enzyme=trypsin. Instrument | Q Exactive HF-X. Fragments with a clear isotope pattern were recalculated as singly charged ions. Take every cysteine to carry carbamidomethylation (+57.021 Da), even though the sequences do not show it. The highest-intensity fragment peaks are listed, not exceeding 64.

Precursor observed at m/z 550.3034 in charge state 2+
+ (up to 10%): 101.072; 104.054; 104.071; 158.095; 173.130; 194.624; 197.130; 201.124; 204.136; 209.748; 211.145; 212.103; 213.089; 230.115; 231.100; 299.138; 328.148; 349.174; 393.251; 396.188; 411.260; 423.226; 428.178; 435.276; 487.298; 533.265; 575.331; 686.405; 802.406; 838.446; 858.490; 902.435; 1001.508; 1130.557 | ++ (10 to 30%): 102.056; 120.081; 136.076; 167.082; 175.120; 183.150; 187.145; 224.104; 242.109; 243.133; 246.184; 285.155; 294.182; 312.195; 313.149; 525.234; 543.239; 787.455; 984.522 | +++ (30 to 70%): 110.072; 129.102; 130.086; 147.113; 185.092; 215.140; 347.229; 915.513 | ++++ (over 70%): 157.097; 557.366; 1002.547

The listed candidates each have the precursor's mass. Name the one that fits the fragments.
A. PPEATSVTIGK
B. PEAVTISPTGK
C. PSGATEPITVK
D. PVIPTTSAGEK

The peptide is PSGATEPITVK (C).

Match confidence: firm, 99%
Ions assigned:
ion	m/z
y1	147.113
y2	246.184
y3	347.229
y5	557.366
y6	686.405
y7	787.455
y8	858.490
y9	915.513
y10	1002.547
b2	185.092
b4	313.149
b6	543.239
y1-H2O	129.102
y1-NH3	130.086
y10-H2O	984.522
b2-H2O	167.082
b3-H2O	224.104
b5-H2O	396.188
b6-H2O	525.234
a2	157.097
a4	285.155
int TV-CO	173.130
int PI-CO	183.150
int IT-CO	187.145
int IT-H2O	197.130
int TV	201.124
int PI	211.145
int GAT-H2O	212.103
int TE-H2O	213.089
int IT	215.140
int GAT	230.115
int TE	231.100
int TEP	328.148
int PITV	411.260
E immonium	102.056